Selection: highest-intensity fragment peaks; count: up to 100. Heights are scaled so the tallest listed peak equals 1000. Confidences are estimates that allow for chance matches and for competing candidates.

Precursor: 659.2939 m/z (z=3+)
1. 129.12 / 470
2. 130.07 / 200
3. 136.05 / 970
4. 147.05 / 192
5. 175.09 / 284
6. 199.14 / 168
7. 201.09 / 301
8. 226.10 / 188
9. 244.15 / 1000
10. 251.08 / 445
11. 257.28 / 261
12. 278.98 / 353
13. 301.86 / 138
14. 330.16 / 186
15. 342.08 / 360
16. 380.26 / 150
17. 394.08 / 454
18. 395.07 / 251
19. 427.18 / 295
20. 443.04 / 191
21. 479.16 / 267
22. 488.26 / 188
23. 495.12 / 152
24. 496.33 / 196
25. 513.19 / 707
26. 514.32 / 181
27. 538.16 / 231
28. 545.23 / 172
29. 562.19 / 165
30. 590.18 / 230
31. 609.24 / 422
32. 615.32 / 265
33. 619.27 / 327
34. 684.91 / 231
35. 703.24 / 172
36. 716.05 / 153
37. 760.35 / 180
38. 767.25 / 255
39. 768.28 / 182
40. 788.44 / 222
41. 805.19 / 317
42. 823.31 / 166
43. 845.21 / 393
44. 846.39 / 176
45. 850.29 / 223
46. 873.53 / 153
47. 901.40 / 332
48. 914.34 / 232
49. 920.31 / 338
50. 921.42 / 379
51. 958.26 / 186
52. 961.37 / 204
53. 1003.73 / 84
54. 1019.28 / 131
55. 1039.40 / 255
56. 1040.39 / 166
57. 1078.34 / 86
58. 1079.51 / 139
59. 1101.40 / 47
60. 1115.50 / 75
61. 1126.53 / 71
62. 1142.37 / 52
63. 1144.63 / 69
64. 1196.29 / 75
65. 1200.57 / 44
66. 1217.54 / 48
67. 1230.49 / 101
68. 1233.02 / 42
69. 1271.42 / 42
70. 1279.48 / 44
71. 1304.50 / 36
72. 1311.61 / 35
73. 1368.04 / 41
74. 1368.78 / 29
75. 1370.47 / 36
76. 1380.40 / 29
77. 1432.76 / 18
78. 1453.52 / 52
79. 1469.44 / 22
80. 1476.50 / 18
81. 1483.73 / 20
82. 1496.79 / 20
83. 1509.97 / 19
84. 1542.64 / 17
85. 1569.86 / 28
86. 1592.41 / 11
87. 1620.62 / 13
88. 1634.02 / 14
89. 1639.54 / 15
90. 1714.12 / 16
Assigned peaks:
147.05,y1 +K
244.15,y2 +P
538.16,y4 +MY
609.24,y5 +A
767.25,y7 +SA
914.34,y8 +M(ox)
1142.37,y10 +DI
1271.42,y11 +E
684.91,y12++ +P
278.98,b2 +YD
394.08,b3 +D
129.12,y1-H2O
226.10,y2-H2O
590.18,b5-H2O
251.08,a2
479.16,a4
136.05,imm. Y
Plausible peptides:
* YDDITPEDIM(ox)SAAMYPK: 99%
Elemental formula: C86H130N18O31S2; Calculated mass: 1974.8591 Da; Precursor error: +0.4 ppm; Explained intensity: 36%; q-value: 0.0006; Precursor neutral mass: 1974.860 Da

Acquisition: The sample was taken from Xenopus laevis. Sample conditions: material: egg extract; extract: biotinylated H3.3 N-terminal tail peptide pull-down, streptavidin beads. Proteolysis was carried out with trypsin. Data were collected with HCD fragmentation on Orbitrap Fusion. MS2 resolution: low (0.5 m/z tolerance).